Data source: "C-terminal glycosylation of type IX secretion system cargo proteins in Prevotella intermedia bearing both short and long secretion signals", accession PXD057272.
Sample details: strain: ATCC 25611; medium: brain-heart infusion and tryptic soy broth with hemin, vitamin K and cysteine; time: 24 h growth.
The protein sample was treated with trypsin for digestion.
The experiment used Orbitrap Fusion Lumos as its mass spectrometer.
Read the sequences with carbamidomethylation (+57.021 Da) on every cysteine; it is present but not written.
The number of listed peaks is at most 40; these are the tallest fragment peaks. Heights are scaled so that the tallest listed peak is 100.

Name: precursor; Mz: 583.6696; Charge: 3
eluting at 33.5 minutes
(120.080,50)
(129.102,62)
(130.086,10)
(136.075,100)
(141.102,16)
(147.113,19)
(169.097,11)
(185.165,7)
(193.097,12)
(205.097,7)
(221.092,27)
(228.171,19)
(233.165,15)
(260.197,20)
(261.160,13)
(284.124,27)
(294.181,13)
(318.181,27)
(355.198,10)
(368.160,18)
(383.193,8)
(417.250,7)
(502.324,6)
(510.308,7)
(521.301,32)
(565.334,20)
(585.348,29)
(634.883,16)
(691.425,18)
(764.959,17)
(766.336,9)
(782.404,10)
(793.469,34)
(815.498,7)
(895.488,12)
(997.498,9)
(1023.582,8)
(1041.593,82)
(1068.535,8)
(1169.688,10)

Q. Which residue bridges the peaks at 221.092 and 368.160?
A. Observed difference: 147.068. Matching residue: phenylalanine (F). Residue mass: 147.068.

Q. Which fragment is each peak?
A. {"120.080": "immonium F", "129.102": "y1-H2O", "130.086": "y1-NH3", "136.075": "immonium Y", "147.113": "y1", "193.097": "a2", "205.097": "GF internal", "221.092": "b2", "228.171": "VK internal", "233.165": "FI-CO internal", "260.197": "y2", "261.160": "FI internal", "318.181": "GFI internal", "355.198": "KPE internal", "368.160": "b3", "417.250": "GFIV internal", "502.324": "y4", "510.308": "y13^3", "521.301": "y9^2", "585.348": "y10^2", "634.883": "y11^2", "691.425": "y12^2", "764.959": "y13^2", "793.469": "y14^2", "815.498": "y7", "1023.582": "y9-H2O", "1041.593": "y9", "1169.688": "y10"}

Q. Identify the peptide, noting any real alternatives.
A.
  YGFIVKPEANKLEIK | secure, 99%